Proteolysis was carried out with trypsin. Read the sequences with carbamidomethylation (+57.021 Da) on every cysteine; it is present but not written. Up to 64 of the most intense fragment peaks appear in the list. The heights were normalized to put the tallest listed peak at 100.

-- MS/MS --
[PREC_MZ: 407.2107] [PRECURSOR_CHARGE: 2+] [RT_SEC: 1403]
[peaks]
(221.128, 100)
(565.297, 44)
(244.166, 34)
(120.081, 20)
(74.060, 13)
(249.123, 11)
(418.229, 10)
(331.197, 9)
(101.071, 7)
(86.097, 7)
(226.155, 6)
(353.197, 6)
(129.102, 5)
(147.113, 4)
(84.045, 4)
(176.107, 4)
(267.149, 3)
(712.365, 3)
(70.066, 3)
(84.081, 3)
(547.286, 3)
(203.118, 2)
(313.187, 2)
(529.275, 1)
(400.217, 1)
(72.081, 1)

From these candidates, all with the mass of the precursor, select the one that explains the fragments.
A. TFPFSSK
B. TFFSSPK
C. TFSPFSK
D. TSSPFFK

Option B: TFFSSPK.

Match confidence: near certain, 99%
Peaks accounted for:
imm. P 70.066
a1 74.060
imm. K-NH3 84.081
imm. F 120.081
y1-H2O 129.102
y1 147.113
a2 221.128
y2-H2O 226.155
y2 244.166
b2 249.123
y3-H2O 313.187
y3 331.197
y4-H2O 400.217
y4 418.229
y5-H2O 547.286
y5 565.297
y6 712.365